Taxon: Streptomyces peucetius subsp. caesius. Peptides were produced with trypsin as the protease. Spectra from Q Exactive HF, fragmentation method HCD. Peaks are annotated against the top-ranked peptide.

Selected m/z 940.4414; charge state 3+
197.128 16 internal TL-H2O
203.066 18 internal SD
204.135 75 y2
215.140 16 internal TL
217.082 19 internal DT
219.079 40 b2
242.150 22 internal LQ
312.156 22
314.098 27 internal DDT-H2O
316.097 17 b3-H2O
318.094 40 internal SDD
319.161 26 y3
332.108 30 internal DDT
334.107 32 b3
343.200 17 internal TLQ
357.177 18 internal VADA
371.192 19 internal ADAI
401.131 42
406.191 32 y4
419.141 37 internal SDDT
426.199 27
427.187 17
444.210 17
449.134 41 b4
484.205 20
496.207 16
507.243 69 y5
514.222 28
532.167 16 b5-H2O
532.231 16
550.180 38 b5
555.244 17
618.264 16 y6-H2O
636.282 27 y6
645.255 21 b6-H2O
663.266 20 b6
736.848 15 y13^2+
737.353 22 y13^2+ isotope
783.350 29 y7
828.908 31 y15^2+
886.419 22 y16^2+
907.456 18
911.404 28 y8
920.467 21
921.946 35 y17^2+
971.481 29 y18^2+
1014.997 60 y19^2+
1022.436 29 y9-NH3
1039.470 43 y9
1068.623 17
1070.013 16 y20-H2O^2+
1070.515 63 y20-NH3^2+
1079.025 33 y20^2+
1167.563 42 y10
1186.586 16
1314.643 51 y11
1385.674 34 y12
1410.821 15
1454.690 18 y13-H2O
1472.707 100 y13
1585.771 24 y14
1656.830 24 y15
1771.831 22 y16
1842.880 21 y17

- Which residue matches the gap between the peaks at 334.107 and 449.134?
  gap=115.027; residue=aspartate (D); residue mass=115.027

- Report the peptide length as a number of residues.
  26 amino acid residues.

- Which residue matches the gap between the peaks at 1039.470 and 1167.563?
  A residue mass of 128.095, that of lysine (K), matches the observed gap of 128.093.

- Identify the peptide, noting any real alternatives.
  - MSDDTLQSVADAISAFKQQFETSDGK - 0.99